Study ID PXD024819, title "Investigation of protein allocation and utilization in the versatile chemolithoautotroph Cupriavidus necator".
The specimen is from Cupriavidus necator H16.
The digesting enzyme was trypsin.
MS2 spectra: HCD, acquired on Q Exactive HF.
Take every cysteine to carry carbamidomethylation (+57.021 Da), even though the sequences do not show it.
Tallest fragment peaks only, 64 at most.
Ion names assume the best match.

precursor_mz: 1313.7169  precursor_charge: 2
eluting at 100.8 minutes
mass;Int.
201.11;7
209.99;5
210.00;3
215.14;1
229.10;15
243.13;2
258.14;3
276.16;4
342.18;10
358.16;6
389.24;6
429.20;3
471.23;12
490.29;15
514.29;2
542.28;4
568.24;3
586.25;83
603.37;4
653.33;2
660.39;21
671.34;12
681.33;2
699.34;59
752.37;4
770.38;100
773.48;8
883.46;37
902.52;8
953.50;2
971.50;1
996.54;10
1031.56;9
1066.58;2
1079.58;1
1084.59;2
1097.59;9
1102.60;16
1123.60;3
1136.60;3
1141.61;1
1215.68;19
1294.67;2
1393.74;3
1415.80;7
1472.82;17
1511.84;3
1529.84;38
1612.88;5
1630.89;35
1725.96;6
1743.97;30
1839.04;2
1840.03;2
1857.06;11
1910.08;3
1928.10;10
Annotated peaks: 201.11 (a_2+), 215.14 (internal-LT), 229.10 (b_2+), 243.13 (internal-LE), 258.14 (y_2-H2O+), 276.16 (y_2+), 342.18 (b_3+), 358.16 (internal-LED), 389.24 (y_3+), 429.20 (internal-EDIA), 471.23 (b_4+), 490.29 (y_4+), 568.24 (b_5-H2O+), 586.25 (b_5+), 603.37 (y_5+), 660.39 (y_6+), 671.34 (a_6+), 681.33 (b_6-H2O+), 699.34 (b_6+), 752.37 (b_7-H2O+), 770.38 (b_7+), 773.48 (y_7+), 883.46 (b_8+), 902.52 (y_8+), 996.54 (b_9+), 1031.56 (y_9+), 1079.58 (b_10-H2O+), 1084.59 (y_10-H2O+), 1097.59 (b_10+), 1102.60 (y_10+), 1136.60 (b_11-H2O+), 1215.68 (y_11+), 1294.67 (b_13-H2O+), 1393.74 (b_14-H2O+), 1415.80 (y_13+), 1472.82 (y_14+), 1511.84 (y_15-H2O+), 1529.84 (y_15+), 1612.88 (y_16-H2O+), 1630.89 (y_16+), 1725.96 (y_17-H2O+), 1743.97 (y_17+), 1839.04 (y_18-H2O+), 1840.03 (y_18-NH3+), 1857.06 (y_18+), 1910.08 (y_19-H2O+), 1928.10 (y_19+)
Rank 1: [Delta:H(2)C(2)]-AMLEDIAILTGGTVIAEEIGLTLEK (prob. 0.90)
PTMs: an acetaldehyde adduct on the N-terminus | Calculated monoisotopic mass: 2625.4187 Da | Mass error: +0.2 ppm | Explained intensity: 96% | Backbone bonds with an ion: 21 of 24 | Stretches of unproven order: A1-M2, T13-V14, E24-K25